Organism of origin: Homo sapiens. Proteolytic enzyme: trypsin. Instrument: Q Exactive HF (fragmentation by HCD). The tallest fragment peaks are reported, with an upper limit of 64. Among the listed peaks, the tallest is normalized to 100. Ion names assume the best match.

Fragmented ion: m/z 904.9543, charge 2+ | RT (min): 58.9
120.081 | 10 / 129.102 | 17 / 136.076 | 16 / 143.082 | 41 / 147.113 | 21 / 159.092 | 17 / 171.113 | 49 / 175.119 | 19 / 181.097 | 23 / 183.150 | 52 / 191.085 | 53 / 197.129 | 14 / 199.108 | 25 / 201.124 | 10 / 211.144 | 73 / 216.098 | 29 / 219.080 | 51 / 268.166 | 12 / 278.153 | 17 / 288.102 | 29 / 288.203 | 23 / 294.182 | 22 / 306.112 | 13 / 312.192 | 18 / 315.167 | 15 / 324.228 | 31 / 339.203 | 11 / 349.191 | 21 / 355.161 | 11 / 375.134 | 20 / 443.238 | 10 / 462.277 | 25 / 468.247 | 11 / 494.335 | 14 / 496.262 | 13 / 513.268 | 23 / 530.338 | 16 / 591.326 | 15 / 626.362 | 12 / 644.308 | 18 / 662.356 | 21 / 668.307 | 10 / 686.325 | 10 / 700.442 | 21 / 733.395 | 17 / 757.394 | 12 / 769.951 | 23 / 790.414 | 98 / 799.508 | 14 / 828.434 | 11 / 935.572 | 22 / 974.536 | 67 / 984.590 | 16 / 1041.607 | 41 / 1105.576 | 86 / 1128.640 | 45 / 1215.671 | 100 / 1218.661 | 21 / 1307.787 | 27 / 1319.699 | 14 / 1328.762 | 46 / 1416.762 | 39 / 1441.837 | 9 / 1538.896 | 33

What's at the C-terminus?
K, lysine.

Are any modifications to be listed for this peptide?
No reportable modification.

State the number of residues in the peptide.
Number of residues: 18.

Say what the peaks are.
y(1)-H2O 129.10
y(1) 147.11
a(2) 191.09
b(2) 219.08
y(2) 278.15
b(3)-H2O 288.10
int PTI-H2O 294.18
b(3) 306.11
int PTI 312.19
y(3) 349.19
b(4)-H2O 375.13
y(4) 462.28
y(6) 662.36
b(7)-H2O 686.33
y(7) 733.40
y(8) 790.41
y(10) 974.54
y(11) 1105.58
y(12) 1218.66
y(13) 1319.70
y(14) 1416.76

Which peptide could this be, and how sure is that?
{"SMSSPTIMAIGAAELAMK": "99%"}
Apparently also in the isolation window: VAVPLLSSGGQVAVLELR/2 at m/z 904.54, with b(2) 171.11, y(1) 175.12, y(2) 288.20, y(7) 799.51, y(9) 984.59, y(10) 1041.61, y(11) 1128.64, y(12) 1215.67, y(13) 1328.76, y(14) 1441.84, y(15) 1538.90